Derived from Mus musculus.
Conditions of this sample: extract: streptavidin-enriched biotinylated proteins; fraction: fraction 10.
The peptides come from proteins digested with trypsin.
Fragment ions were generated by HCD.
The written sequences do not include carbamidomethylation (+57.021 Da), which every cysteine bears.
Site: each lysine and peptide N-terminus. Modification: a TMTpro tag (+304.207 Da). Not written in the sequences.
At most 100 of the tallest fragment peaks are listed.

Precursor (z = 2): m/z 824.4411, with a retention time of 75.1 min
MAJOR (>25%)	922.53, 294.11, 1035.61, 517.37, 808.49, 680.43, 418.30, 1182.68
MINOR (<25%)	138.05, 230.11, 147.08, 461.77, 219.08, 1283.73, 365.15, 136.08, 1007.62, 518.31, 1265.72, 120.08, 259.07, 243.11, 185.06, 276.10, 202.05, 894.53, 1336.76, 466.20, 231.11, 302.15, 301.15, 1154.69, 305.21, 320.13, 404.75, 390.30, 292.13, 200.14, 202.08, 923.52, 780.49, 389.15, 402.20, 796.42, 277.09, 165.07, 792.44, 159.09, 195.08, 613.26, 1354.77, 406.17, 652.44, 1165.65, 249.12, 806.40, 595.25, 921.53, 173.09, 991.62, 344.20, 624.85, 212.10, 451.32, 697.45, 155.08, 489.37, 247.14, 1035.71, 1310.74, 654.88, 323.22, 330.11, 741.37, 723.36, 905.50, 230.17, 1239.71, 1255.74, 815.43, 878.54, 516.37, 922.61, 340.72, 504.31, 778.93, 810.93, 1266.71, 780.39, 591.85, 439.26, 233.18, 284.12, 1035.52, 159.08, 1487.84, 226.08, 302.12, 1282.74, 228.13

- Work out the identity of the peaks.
  y1 at 147.08, y2 at 294.11, y3 at 365.15, y4 at 466.20, y5 at 613.26, b1 at 418.30, b2 at 517.37, b3 at 680.43, b4 at 808.49, b5 at 922.53, b6 at 1035.61, b7 at 1182.68, b8 at 1283.73, b9 at 1354.77, y2-CH4SO at 230.11, y2-H2O at 276.10, y2-NH3 at 277.09, y3-CH4SO at 301.15, y4-CH4SO at 402.20, y5-H2O at 595.25, b5-NH3 at 905.50, b7-NH3 at 1165.65, b8-H2O at 1265.72, b8-NH3 at 1266.71, b9-H2O at 1336.76, a1 at 390.30, a2 at 489.37, a3 at 652.44, a4 at 780.49, a5 at 894.53, a6 at 1007.62, a7 at 1154.69, a8 at 1255.74, precursor-CH4SO²⁺ at 792.44, precursor-H2O²⁺ at 815.43, int(TA-H2O) at 155.08, int(TA) at 173.09, int(NI-CO) at 200.14, int(AM(ox)) at 219.08, int(NI) at 228.13, int(FT-H2O) at 231.11, int(QN) at 243.11, int(FT) at 249.12, int(YQ) at 292.13, int(TAM(ox)-H2O) at 302.12, int(TAM(ox)) at 320.13, int(YQN) at 406.17, immonium F at 120.08, immonium Y at 136.08, intact tag at 305.21

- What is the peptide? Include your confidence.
  * LVYQNIFTAM(ox)Q: 99%

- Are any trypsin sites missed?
  Count: 0.

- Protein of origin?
  Guanine nucleotide-binding protein subunit alpha-11 (Gna11, P21278), residues 78 to 88 (shared; other genes: 2).

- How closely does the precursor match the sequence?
  Expected m/z 824.4404; deviation +0.8 ppm.